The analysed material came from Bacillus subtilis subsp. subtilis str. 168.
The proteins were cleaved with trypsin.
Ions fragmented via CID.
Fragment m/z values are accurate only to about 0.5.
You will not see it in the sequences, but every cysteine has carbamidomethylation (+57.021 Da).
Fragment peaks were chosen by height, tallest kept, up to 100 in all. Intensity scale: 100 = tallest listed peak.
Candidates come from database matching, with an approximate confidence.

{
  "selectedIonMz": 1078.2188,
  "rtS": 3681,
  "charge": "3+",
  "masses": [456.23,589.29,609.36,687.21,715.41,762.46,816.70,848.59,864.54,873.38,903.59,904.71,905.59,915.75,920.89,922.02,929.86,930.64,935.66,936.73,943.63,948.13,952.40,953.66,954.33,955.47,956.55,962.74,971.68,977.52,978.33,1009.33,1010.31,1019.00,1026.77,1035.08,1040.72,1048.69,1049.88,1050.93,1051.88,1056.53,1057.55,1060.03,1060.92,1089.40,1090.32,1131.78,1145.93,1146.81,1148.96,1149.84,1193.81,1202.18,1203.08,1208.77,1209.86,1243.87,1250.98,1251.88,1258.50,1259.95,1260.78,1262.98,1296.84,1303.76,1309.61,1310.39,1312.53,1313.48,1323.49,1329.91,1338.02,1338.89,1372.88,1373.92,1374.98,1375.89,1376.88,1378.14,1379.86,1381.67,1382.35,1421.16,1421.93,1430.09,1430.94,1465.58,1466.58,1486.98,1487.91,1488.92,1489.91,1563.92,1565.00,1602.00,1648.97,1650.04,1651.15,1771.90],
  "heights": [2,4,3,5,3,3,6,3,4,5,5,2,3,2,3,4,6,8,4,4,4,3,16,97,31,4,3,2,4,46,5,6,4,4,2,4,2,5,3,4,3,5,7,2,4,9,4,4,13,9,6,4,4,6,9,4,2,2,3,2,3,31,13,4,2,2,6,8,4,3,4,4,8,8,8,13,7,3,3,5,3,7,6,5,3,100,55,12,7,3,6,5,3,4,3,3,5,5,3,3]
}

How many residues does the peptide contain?
The peptide is 30 residues long.

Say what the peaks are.
903.59 is y8, 1372.88 is y12, 952.40 is y17²⁺, 1089.40 is y19²⁺ +CI, 1145.93 is y20²⁺ +I, 1202.18 is y21²⁺ +L, 1259.95 is y22²⁺ +D, 1430.09 is y26²⁺, 953.66 is y26³⁺, 1465.58 is y27²⁺ +A, 977.52 is y27³⁺, 715.41 is b8, 1056.53 is b11 +DLI, 930.64 is b18²⁺, 904.71 is y8 13C

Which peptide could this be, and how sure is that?
GFVAPSGVDLICIPAFTDIQIDGEERTAIK - 0.99

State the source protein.
Stage V sporulation protein S (spoVS, P45693), residues 51 to 80.

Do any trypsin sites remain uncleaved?
1, namely after R26.

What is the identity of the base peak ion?
The peak at m/z 1430.09 comes from y26²⁺, that is, the last 26 residues (PSGVDLICIPAFTDIQIDGEERTAIK), charge 2+.